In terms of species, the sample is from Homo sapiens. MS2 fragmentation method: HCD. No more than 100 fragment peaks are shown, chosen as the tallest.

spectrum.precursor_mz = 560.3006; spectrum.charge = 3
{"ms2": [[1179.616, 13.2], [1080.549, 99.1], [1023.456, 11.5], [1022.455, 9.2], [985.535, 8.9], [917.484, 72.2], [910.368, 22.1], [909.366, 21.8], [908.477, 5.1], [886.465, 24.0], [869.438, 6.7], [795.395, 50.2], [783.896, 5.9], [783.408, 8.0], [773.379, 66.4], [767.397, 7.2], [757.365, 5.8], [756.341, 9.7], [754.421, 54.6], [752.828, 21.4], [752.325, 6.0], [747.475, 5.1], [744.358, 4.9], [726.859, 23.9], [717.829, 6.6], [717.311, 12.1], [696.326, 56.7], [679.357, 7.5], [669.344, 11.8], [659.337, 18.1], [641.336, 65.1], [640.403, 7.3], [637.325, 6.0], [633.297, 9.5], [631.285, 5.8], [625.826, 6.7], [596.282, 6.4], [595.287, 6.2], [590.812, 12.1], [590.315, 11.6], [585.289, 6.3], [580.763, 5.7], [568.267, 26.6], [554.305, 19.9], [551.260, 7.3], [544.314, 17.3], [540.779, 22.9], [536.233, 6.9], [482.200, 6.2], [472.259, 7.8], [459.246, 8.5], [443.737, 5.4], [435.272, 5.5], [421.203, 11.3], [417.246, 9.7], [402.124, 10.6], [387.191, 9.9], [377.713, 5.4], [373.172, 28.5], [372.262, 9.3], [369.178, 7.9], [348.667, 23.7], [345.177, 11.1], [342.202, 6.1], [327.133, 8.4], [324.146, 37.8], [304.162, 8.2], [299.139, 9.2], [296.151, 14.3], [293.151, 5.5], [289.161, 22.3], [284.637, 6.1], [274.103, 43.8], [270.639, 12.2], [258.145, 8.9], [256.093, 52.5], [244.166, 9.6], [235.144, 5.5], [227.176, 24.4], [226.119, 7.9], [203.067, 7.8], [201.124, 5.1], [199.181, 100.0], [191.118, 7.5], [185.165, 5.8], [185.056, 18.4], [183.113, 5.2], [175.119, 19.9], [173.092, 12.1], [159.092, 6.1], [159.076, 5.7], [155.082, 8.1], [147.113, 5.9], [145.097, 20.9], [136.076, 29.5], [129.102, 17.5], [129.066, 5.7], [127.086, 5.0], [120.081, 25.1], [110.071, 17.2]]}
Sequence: LLDSAVYYLSHLER, probability 99%
Modifications: none; Chemical formula: C77H119N19O23; Monoisotopic mass: 1677.8726 Da; Error: +4.4 ppm; Explained intensity: 47%; Protein match: Guanine nucleotide-binding protein subunit alpha-15 (GNA15, P30679); Residues the ladder does not order: none
Annotation:
| m/z | ion |
|---|---|
| 110.071 | H immonium |
| 136.076 | Y immonium |
| 175.119 | y1 |
| 199.181 | a2 |
| 227.176 | b2 |
| 256.093 | internal DSA-H2O |
| 258.145 | internal SAV |
| 274.103 | internal DSA |
| 304.162 | y2 |
| 342.202 | b3 |
| 373.172 | internal DSAV |
| 377.713 | y6²⁺ |
| 417.246 | y3 |
| 459.246 | y7²⁺ |
| 540.779 | y8²⁺ |
| 554.305 | y4 |
| 590.315 | y9²⁺ |
| 590.812 | y9²⁺ M+1 |
| 625.826 | y10²⁺ |
| 641.336 | y5 |
| 669.344 | y11²⁺ |
| 679.357 | b12-H2O²⁺ |
| 726.859 | y12²⁺ |
| 754.421 | y6 |
| 783.408 | y13²⁺ |
| 917.484 | y7 |
| 1080.549 | y8 |
| 1179.616 | y9 |